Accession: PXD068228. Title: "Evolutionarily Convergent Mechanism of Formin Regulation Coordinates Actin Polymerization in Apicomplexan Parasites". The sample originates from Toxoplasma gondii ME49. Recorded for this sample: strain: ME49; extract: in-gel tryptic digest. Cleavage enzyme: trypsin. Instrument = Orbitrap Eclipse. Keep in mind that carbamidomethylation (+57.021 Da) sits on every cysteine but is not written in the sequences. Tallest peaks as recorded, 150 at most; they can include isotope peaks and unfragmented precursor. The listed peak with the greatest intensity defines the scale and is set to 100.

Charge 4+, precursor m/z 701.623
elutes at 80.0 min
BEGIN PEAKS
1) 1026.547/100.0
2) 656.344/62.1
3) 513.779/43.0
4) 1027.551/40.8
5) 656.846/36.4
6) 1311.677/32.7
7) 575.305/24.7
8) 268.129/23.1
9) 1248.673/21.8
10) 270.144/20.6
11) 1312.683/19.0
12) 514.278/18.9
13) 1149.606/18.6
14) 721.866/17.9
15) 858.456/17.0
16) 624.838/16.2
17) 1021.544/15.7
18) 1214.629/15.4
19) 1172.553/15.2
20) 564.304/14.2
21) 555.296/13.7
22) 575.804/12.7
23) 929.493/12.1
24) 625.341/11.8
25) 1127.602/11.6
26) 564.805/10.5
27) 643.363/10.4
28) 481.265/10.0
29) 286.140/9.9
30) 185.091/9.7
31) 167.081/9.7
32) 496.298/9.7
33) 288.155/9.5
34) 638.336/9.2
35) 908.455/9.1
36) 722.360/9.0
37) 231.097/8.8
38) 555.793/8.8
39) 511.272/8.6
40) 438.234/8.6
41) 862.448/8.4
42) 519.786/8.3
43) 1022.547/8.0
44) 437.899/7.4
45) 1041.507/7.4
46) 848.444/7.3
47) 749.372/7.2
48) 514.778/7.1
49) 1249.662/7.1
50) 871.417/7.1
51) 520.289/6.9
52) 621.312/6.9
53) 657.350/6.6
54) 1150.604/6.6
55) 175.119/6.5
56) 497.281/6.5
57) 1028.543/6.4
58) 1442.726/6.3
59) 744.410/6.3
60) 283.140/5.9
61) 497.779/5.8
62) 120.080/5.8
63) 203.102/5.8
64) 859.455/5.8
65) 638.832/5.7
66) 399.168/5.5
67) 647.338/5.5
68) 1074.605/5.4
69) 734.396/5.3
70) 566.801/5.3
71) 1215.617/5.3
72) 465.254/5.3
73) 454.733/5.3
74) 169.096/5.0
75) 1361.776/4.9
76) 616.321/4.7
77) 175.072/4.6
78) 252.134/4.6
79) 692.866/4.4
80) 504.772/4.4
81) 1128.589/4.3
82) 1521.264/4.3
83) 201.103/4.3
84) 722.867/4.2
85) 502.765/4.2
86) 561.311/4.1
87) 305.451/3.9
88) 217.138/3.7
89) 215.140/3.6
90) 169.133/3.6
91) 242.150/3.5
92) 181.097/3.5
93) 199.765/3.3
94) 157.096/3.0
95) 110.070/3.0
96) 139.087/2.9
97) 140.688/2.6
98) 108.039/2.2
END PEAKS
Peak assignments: 175.119 y1 +R, 496.298 y4 +HAL, 643.363 y5 +F, 744.410 y6 +T, 858.456 y7 +N, 929.493 y8 +A, 465.254 y8²⁺, 1026.547 y9 +P, 513.779 y9²⁺, 1127.602 y10 +T, 564.304 y10²⁺, 1214.629 y11 +S, 1311.677 y12 +P, 656.344 y12²⁺, 437.899 y12³⁺, 1442.726 y13 +M, 721.866 y13²⁺, 175.072 b2 +SS, 288.155 b3 +I, 908.455 b8, 454.733 b8²⁺, 1021.544 b9 +L, 511.272 b9²⁺, 1149.606 b10 +Q, 575.305 b10²⁺, 1248.673 b11 +V, 624.838 b11²⁺, 1361.776 b12 +I, 504.772 y9-H2O²⁺, 555.296 y10-H2O²⁺, 647.338 y12-H2O²⁺, 270.144 b3-H2O, 502.765 b9-NH3²⁺, 566.801 b10-NH3²⁺, 616.321 b11-NH3²⁺, 157.096 int. PS-CO, 167.081 int. PS-H2O, 169.096 int. PA, 185.091 int. PS, 242.150 int. IQ, 268.129 int. PST-H2O, 283.140 int. PAN, 286.140 int. PST, 110.070 imm H, 120.080 imm F, 438.234 y12³⁺ 13C, 514.278 y9²⁺ 13C, 514.778 y9²⁺ 13C2, 555.793 y10-H2O²⁺ 13C, 564.805 y10²⁺ 13C, 575.804 b10²⁺ 13C, 625.341 b11²⁺ 13C, 656.846 y12²⁺ 13C, 657.350 y12²⁺ 13C2, 859.455 y7 13C, 1022.547 b9 13C, 1027.551 y9 13C, 1150.604 b10 13C, 1312.683 y12 13C
Matches: {"SSIIQQHNLQVIMPSTPANTFHALR": "99%"}
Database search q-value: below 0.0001 | Stretches of unproven order: I4-N8, H22-L24